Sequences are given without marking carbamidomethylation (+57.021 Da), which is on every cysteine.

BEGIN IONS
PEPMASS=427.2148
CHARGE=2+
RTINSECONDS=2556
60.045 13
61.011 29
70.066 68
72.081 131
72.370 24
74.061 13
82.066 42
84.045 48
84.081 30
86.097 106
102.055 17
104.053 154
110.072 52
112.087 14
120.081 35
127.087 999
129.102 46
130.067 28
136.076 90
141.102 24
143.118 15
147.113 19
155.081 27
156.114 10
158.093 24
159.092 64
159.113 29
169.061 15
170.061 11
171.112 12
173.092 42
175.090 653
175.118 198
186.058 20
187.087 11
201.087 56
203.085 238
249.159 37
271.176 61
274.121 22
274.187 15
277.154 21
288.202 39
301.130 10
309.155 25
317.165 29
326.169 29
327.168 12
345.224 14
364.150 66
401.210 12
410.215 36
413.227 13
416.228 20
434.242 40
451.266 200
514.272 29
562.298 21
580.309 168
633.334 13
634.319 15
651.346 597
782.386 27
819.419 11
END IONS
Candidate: AMAEYIR (confidence 0.99)
PTMs: none
Share of listed intensity explained: 59%
Taxon: Segatella baroniae
Order taken from the database: none
Matched peaks: 175.090 a2 | 651.346 y5 | 203.085 b2 | 451.266 y3 | 175.118 y1 | 580.309 y4 | 104.053 M immonium | 86.097 L/I immonium | 136.076 Y immonium | 364.150 internal AEY | 271.176 y2-NH3 | 201.087 internal AE | 84.045 E-H2O immonium | 173.092 internal AE-CO | 434.242 y3-NH3 | 288.202 y2 | 249.159 internal YI-CO | 782.386 y6 | 158.093 y1-NH3 | 274.121 b3 | 277.154 internal YI | 562.298 y4-H2O | 102.055 E immonium | 634.319 y5-NH3 | 112.087 R-NH3 immonium | 633.334 y5-H2O

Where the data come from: Sample from Segatella baroniae B14. The sample: strain: B14; material: cells; medium: M2-B. For digestion, trypsin was used. Instrument: Q Exactive HF (fragmentation by HCD).